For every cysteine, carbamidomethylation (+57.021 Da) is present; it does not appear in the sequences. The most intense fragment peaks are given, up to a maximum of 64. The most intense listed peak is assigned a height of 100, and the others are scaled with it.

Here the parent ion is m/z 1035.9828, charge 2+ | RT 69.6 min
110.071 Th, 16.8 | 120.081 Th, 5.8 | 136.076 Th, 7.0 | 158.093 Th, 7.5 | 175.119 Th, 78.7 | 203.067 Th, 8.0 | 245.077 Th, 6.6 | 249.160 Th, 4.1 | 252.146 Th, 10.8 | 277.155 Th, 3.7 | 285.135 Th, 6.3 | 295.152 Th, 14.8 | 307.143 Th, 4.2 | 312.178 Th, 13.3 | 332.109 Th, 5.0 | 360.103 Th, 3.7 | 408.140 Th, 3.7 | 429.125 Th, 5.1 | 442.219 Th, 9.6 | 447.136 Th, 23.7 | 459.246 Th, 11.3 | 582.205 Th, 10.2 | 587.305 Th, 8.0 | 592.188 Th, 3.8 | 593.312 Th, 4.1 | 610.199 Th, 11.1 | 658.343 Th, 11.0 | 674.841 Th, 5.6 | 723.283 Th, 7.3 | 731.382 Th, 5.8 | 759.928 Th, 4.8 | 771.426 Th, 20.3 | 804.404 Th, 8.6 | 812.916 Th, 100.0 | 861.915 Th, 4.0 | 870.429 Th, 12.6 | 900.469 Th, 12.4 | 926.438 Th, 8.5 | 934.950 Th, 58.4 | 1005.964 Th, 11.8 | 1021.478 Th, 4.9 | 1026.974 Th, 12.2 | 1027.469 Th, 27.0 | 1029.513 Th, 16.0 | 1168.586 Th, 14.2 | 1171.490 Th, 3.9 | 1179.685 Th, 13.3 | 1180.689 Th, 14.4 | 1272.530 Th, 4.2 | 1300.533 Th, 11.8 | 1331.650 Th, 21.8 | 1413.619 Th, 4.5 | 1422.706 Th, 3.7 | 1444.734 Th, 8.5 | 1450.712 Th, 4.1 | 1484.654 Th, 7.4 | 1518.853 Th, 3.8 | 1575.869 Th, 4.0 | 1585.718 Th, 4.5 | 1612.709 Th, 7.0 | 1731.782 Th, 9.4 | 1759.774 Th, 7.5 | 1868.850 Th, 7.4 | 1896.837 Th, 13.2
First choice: SDEDYLYREELAQFHR
Probability: 0.99
Elemental formula: C91H131N25O31
Calculated mass: 2069.9443 Da
Precursor mass error: +3.3 ppm
Observed mass: 2069.951 Da
Peaks accounted for: 110.071 = Imm-H, 120.081 = Imm-F, 136.076 = Imm-Y, 158.093 = y1-NH3, 175.119 = y1, 203.067 = b2, 245.077 = DE internal, 249.160 = YL-CO internal, 277.155 = YL internal, 285.135 = FH internal, 295.152 = y2-NH3, 312.178 = y2, 332.109 = b3, 360.103 = DED internal, 408.140 = EDY internal, 429.125 = b4-H2O, 442.219 = y3-NH3, 447.136 = b4, 459.246 = y3, 582.205 = a5, 587.305 = y4, 592.188 = b5-H2O, 593.312 = y9^2+, 610.199 = b5, 658.343 = y5, 674.841 = y10^2+, 723.283 = b6, 731.382 = y11^2+, 771.426 = y6, 804.404 = y12-NH3^2+, 812.916 = y12^2+, 861.915 = y13-NH3^2+, 870.429 = y13^2+, 900.469 = y7, 926.438 = y14-NH3^2+, 934.950 = y14^2+, 1026.974 = prec-H2O^2+, 1027.469 = prec-NH3^2+, 1029.513 = y8, 1168.586 = y9-NH3, 1171.490 = b9, 1272.530 = a10, 1300.533 = b10, 1331.650 = y10-NH3, 1413.619 = b11, 1444.734 = y11-NH3, 1484.654 = b12, 1612.709 = b13, 1731.782 = a14, 1759.774 = b14, 1868.850 = a15, 1896.837 = b15

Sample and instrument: Sample: Homo sapiens. Sample details: clinical group: histologically normal; time: fetal; material: placenta; extract: basic reversed-phase peptide fractionation; method: basic reversed-phase fractionation, LTQ Orbitrap Elite; fraction: 16. The proteins were cleaved with trypsin. Fragmented using HCD.